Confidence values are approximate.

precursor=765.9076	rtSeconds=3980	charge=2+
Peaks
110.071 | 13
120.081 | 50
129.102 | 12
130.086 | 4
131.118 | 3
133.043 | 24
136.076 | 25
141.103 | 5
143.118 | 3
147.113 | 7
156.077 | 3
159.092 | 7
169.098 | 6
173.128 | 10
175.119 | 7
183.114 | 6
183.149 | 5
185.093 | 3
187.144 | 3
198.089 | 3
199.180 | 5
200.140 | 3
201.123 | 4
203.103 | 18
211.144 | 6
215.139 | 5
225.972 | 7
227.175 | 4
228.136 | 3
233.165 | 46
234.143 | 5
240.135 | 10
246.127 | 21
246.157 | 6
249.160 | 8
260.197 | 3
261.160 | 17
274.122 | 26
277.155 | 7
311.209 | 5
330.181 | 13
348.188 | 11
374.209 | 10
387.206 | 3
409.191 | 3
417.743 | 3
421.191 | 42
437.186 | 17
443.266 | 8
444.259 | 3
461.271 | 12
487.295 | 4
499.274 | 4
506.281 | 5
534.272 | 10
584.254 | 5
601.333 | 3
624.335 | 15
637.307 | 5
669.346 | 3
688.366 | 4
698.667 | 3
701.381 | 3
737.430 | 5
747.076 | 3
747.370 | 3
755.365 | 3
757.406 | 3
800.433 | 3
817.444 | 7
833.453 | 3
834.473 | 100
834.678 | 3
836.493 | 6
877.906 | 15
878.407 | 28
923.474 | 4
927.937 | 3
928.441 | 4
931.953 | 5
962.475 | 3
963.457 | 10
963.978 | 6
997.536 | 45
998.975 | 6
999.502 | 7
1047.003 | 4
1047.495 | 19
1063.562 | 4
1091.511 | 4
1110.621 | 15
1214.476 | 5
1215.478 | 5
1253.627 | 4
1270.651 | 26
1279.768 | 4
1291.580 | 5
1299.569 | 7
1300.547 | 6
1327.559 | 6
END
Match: FIC[Carbamidomethyl]LYPIYINSK
Match confidence: 99%
Monoisotopic mass: 1529.7952 Da | Mass error: +3.5 ppm | Share of listed intensity explained: 64% | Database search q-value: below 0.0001 | Order taken from the database: F1-I2, P6-I7
Labelled peaks:
imm F	120.081
y1-H2O	129.102
y1-NH3	130.086
imm C(cam)	133.043
imm Y	136.076
y1	147.113
internal-PI-CO	183.149
internal-IN-CO	200.140
internal-PI	211.144
internal-IN	228.136
a2	233.165
y2	234.143
internal-IC[Carbamidomethyl]-CO	246.127
internal-LY-CO	249.160
b2	261.160
internal-IC[Carbamidomethyl]	274.122
internal-LY	277.155
y3-H2O	330.181
y3	348.188
internal-LYP	374.209
internal-IC[Carbamidomethyl]L	387.206
y7^2	417.743
b3	421.191
internal-C[Carbamidomethyl]LY	437.186
y4-H2O	443.266
y4	461.271
internal-LYPI	487.295
y8^2	499.274
a4	506.281
b4	534.272
internal-PIYIN	601.333
y5	624.335
internal-PIYINS	688.366
y7-NH3	817.444
y7	834.473
y8	997.536
y9	1110.621
y10-NH3	1253.627
y10	1270.651

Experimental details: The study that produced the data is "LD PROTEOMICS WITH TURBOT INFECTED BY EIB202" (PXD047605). The sample was prepared from Scophthalmus maximus. Experimental condition: material: liver lipid droplets; time: 48 hours post-injection; treatment: PBS injection (control). The protein sample was treated with trypsin for digestion. MS instrument: Q Exactive HF | fragmentation: HCD.